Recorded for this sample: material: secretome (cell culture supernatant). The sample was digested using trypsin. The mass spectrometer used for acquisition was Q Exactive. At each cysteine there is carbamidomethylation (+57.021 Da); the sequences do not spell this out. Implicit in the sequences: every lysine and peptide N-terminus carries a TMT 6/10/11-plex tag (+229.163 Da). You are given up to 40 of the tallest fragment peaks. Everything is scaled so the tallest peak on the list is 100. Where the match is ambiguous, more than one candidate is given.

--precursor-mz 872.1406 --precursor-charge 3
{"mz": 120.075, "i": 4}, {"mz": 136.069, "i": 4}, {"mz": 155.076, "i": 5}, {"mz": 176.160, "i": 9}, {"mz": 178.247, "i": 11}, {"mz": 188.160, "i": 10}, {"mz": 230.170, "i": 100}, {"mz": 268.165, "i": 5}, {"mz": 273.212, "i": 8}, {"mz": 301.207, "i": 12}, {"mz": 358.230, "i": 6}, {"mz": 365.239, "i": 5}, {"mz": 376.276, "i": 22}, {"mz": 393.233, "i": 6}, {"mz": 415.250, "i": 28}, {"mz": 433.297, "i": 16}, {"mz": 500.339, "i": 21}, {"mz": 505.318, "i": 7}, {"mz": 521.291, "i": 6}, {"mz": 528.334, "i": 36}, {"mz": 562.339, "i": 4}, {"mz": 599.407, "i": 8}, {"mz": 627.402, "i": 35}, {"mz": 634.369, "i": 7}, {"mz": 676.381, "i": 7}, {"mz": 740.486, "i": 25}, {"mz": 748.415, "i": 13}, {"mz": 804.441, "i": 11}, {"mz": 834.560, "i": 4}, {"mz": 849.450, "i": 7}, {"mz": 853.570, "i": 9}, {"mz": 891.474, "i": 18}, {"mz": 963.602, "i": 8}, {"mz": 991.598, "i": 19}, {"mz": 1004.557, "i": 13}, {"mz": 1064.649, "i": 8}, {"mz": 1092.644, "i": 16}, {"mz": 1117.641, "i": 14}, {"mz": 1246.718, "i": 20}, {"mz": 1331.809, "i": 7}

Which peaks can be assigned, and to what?
y1+ +K 376.276
y2+ +E 505.318
y5+ +TNE 849.450
b1+ +Q 358.230
b4+ +KFE 991.598
b5+ +T 1092.644
b7+ +PG 1246.718
a3+ 834.560
a4+ 963.602
a5+ 1064.649
internal-PGI 268.165
intact tag 230.170

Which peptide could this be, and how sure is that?
QKFETPGIMQFTNEEK
Conf.: almost certain
Alternative assignments: none